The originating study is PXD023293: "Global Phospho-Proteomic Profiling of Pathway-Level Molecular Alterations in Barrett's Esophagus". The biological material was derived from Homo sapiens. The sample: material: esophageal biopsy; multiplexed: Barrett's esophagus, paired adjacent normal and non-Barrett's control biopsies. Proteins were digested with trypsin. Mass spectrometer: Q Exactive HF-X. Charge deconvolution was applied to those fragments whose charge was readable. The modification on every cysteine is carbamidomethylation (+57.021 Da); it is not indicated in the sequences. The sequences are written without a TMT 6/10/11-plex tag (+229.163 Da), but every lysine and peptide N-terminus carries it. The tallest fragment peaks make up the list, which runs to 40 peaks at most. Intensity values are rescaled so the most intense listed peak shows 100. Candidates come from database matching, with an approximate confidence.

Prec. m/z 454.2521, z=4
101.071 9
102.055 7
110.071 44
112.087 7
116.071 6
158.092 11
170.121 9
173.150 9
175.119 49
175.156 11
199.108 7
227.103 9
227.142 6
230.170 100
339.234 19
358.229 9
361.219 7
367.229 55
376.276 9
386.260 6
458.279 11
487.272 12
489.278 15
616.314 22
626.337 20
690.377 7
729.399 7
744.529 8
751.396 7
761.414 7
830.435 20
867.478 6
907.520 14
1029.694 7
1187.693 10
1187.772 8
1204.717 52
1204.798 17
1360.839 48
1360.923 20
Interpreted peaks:
175.119  y1 +R
361.219  y3 +VS
489.278  y4 +Q
626.337  y5 +H
867.478  y7 +QI
367.229  b1 +H
690.377  b4 +PPE
761.414  b5 +A
158.092  y1-17
830.435  b6-18
339.234  a1
101.071  imm(Q)
102.055  imm(E)
110.071  imm(H)
112.087  imm(R-17)
230.170  whole tag
Ranked matches:
- HPPEASVQIHQVSR (prob. 99%)
Elemental formula: C76[13C]4H129N24[15N]O23; Precursor mass error: -0.3 ppm; Share of listed intensity explained: 54%; Backbone bonds with an ion: 8 of 13; From protein: Latent-transforming growth factor beta-binding protein 1 (LTBP1, Q14766); Protein's organism: Homo sapiens; Measured neutral mass: 1812.979 Da; Order taken from the database: P2-E4, S6-V7, Q8-I9, V12-S13